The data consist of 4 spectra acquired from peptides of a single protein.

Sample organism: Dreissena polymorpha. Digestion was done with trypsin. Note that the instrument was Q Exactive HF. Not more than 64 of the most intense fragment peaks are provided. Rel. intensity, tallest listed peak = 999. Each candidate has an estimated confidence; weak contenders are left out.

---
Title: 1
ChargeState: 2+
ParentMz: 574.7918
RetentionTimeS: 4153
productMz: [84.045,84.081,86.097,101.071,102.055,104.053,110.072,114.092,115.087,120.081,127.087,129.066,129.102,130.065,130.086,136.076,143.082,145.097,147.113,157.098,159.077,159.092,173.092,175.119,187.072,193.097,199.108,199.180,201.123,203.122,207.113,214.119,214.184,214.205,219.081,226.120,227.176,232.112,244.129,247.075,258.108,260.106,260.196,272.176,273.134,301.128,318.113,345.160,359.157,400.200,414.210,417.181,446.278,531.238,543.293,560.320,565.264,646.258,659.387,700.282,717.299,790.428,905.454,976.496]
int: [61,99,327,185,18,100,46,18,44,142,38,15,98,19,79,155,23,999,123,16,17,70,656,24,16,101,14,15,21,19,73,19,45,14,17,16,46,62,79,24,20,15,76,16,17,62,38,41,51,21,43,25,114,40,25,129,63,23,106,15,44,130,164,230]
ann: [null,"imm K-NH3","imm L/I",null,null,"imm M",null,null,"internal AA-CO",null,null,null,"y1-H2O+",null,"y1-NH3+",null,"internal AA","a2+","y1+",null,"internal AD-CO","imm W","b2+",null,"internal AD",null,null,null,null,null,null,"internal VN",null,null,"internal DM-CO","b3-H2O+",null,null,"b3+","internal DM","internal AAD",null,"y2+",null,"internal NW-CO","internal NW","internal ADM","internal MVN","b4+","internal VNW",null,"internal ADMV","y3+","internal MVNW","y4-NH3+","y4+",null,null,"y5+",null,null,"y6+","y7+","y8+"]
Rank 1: TAADMVNWLK
Assignment confidence: 0.99

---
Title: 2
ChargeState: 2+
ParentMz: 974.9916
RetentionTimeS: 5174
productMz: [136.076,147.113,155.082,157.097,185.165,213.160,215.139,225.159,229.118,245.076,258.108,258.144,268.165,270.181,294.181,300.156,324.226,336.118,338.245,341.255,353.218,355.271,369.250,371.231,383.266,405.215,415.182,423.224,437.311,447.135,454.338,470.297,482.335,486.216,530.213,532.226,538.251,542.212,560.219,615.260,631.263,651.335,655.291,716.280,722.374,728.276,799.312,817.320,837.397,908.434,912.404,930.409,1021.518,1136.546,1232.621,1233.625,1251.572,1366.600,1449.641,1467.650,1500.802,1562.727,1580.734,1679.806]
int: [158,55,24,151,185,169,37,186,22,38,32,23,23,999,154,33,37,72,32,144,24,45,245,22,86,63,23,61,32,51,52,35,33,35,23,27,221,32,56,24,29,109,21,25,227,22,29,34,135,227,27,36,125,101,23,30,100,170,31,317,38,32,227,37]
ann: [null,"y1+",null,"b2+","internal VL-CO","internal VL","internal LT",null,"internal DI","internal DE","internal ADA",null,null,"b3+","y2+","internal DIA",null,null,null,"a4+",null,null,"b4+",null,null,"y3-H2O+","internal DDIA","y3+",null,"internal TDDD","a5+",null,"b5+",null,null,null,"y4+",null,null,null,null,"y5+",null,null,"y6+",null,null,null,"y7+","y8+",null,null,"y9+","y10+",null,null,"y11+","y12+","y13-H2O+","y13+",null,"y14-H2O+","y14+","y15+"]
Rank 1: GVLVLTDDDIADAIDEFK
Assignment confidence: 0.99

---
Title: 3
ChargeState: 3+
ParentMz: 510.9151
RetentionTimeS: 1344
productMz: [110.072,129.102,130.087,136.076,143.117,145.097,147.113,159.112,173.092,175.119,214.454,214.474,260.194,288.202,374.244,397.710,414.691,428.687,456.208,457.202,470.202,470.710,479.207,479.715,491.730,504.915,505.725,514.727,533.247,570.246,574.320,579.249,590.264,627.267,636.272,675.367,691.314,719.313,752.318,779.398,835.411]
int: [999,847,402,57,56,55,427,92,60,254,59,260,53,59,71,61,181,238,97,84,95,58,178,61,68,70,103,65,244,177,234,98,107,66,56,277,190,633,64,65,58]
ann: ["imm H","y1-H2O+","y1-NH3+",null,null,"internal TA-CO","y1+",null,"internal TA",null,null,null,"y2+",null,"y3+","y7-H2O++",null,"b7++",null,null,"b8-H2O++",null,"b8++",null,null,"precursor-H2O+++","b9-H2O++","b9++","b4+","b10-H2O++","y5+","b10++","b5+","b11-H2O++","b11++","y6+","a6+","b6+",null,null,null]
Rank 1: NRFDGEHTAENLK
Assignment confidence: 0.99

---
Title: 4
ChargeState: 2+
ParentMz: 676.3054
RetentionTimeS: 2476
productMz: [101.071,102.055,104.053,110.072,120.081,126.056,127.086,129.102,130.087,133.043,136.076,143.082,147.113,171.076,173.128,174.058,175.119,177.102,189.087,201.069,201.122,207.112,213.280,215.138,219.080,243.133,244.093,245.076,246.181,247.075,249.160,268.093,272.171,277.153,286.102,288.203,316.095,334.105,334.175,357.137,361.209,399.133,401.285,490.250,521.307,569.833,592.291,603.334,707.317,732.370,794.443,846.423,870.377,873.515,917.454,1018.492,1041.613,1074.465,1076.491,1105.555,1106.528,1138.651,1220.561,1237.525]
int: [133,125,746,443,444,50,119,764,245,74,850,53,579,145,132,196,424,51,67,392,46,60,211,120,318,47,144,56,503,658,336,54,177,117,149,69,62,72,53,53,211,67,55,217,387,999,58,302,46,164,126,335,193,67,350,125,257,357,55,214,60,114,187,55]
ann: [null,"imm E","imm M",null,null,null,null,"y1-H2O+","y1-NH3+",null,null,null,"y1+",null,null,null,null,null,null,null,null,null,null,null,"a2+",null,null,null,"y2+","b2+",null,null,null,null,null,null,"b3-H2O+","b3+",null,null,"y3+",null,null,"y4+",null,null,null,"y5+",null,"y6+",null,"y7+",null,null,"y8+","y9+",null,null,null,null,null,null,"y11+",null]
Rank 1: MDSTANELEDVK
Assignment confidence: 0.99

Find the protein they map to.
Protein disulfide-isomerase (DPMN_032325, A0A9D4M3R1).

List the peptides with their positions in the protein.
GVLVLTDDDIADAIDEFK (25-42), TAADMVNWLK (118-127), NRFDGEHTAENLK (211-223), MDSTANELEDVK (421-432).

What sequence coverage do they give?
That is 53 of 505 residues, so 10%.